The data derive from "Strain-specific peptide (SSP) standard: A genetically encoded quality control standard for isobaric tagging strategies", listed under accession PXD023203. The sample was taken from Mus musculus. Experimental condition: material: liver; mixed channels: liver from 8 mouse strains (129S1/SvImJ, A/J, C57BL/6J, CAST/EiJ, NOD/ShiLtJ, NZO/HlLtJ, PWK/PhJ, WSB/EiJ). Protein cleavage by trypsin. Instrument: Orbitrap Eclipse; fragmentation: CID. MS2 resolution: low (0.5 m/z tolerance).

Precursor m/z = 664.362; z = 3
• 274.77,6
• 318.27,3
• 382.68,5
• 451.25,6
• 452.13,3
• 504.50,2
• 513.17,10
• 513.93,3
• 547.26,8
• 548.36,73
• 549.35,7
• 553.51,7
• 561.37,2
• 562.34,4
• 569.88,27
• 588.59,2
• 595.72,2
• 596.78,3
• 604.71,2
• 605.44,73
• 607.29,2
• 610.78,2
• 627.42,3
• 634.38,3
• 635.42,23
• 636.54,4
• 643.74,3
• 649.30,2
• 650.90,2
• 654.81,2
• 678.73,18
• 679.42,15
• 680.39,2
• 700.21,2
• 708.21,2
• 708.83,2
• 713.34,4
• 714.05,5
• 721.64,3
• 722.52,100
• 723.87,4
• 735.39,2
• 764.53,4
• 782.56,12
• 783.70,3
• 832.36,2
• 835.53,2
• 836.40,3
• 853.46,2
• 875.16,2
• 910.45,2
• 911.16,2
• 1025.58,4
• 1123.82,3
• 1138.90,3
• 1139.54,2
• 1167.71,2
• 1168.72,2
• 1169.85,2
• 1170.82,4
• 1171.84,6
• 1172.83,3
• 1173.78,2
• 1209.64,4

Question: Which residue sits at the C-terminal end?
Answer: K (lysine).

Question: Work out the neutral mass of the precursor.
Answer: Taking the proton mass 1.00728 off the m/z and then multiplying by 3 gives 1990.064 Da.

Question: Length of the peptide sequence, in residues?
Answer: The peptide has 12 residues.

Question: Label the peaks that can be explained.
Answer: 451.25 = y(1) +K(tmtpro), 548.36 = y(2) +P, 635.42 = y(3) +S, 318.27 = y(3) 2+, 782.56 = y(4) +F, 853.46 = y(5) +A, 910.45 = b(5), 1025.58 = b(6) +D, 513.17 = b(6) 2+, 569.88 = b(7) 2+ +L, 1209.64 = b(8) +A, 605.44 = b(8) 2+, 678.73 = b(9) 2+ +F, 722.52 = b(10) 2+ +S, 764.53 = y(4)-H2O, 835.53 = y(5)-H2O, 452.13 = y(1) M+1, 636.54 = y(3) M+1, 783.70 = y(4) M+1

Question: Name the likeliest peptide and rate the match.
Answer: (tmtpro)-NFETNDLAFSPK(tmtpro) [0.99]

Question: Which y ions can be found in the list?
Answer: y1, y2, y3, y4 and y5.